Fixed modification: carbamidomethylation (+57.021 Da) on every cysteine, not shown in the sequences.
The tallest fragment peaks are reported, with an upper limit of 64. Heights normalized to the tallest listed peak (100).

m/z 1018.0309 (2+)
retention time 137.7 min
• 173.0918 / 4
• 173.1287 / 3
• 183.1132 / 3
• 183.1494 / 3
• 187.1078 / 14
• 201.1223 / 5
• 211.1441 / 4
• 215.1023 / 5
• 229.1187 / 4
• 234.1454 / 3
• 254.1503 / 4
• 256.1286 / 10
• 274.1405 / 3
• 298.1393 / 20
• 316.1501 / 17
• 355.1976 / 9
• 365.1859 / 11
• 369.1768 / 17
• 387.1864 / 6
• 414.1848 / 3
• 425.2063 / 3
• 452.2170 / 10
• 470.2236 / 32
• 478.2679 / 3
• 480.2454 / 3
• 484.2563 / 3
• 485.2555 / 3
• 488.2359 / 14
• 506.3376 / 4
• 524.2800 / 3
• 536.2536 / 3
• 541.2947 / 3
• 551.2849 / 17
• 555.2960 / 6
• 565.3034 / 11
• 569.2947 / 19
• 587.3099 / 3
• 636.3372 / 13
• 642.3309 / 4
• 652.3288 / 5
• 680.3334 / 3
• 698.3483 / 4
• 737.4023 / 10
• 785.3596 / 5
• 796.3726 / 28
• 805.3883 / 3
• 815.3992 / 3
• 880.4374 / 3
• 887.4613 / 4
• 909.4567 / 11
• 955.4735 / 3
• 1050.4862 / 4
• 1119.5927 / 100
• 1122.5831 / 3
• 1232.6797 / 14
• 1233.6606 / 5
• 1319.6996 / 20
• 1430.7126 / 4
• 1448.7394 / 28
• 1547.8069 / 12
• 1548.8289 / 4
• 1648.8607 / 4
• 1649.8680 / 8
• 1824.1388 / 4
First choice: DVTATVESLPLICASIMSK
Conf.: 0.99
Next best: n/a
Modifications: only the fixed ones | Elemental formula: C87H151N21O30S2 | Bonds covered: 15 of 18 | Order not shown by the fragments: D1-V2, P10-L11, S18-K19
What each peak is:
• 173.0918 / 4 <int TA>
• 173.1287 / 3 <int VT-CO>
• 183.1132 / 3 <int VT-H2O>
• 183.1494 / 3 <int LP-CO>
• 187.1078 / 14 <a2>
• 201.1223 / 5 <int VT>
• 211.1441 / 4 <int LP>
• 215.1023 / 5 <b2>
• 229.1187 / 4 <int VE>
• 234.1454 / 3 <y2>
• 254.1503 / 4 <n/a>
• 256.1286 / 10 <int TAT-H2O>
• 274.1405 / 3 <int TAT>
• 298.1393 / 20 <b3-H2O>
• 316.1501 / 17 <b3>
• 355.1976 / 9 <n/a>
• 365.1859 / 11 <y3>
• 369.1768 / 17 <b4-H2O>
• 387.1864 / 6 <b4>
• 414.1848 / 3 <n/a>
• 425.2063 / 3 <n/a>
• 452.2170 / 10 <n/a>
• 470.2236 / 32 <b5-H2O>
• 478.2679 / 3 <y4>
• 480.2454 / 3 <n/a>
• 484.2563 / 3 <int PLIC>
• 485.2555 / 3 <n/a>
• 488.2359 / 14 <b5>
• 506.3376 / 4 <n/a>
• 524.2800 / 3 <n/a>
• 536.2536 / 3 <n/a>
• 541.2947 / 3 <n/a>
• 551.2849 / 17 <y10-H2O^2>
• 555.2960 / 6 <int PLICA>
• 565.3034 / 11 <y5>
• 569.2947 / 19 <b6-H2O>
• 587.3099 / 3 <b6>
• 636.3372 / 13 <y6>
• 642.3309 / 4 <int PLICAS>
• 652.3288 / 5 <n/a>
• 680.3334 / 3 <n/a>
• 698.3483 / 4 <b7-H2O>
• 737.4023 / 10 <n/a>
• 785.3596 / 5 <b8-H2O>
• 796.3726 / 28 <y7>
• 805.3883 / 3 <n/a>
• 815.3992 / 3 <n/a>
• 880.4374 / 3 <n/a>
• 887.4613 / 4 <n/a>
• 909.4567 / 11 <y8>
• 955.4735 / 3 <n/a>
• 1050.4862 / 4 <n/a>
• 1119.5927 / 100 <y10>
• 1122.5831 / 3 <n/a>
• 1232.6797 / 14 <y11>
• 1233.6606 / 5 <n/a>
• 1319.6996 / 20 <y12>
• 1430.7126 / 4 <y13-H2O>
• 1448.7394 / 28 <y13>
• 1547.8069 / 12 <y14>
• 1548.8289 / 4 <n/a>
• 1648.8607 / 4 <y15>
• 1649.8680 / 8 <n/a>
• 1824.1388 / 4 <n/a>

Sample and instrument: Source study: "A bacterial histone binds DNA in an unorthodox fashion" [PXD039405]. Experimental condition: organism: Bdellovibrio bacteriovorus; material: cells; extract: whole cell extract; method: Q Exactive, HCD, 120 min gradient. Enzyme used for proteolysis: trypsin. How were the ions fragmented? By HCD.